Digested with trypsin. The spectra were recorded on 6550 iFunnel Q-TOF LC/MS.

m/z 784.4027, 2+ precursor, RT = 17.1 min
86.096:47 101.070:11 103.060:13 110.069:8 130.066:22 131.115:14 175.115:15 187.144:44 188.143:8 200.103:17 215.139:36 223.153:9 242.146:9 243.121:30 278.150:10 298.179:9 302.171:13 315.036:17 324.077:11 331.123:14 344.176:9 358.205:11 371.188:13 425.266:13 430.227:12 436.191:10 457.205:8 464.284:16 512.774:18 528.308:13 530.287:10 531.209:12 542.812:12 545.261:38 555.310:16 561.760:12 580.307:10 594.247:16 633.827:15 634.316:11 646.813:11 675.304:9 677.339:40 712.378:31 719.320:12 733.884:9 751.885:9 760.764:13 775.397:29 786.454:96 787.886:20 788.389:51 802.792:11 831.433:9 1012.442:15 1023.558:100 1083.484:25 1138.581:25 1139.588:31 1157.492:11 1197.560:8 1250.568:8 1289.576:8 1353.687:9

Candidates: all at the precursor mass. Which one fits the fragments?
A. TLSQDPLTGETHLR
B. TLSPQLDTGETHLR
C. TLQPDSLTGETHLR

TLSQDPLTGETHLR, choice A.

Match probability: 99%
Fragment matches: y3 +HLR 425.266, y6 +GET 712.378, y9 +PLT 1023.558, y10 +D 1138.581, y11^2 +Q 633.827, y12 +S 1353.687, y12^2 677.339, y13^2 +L 733.884, b2 +TL 215.139, b3 +S 302.171, b4 +Q 430.227, b5 +D 545.261, a2 187.144, precursor-H2O^2 775.397, internal SQD 331.123, immonium L/I 86.096, immonium Q 101.070, immonium H 110.069, y10 isotope 1139.588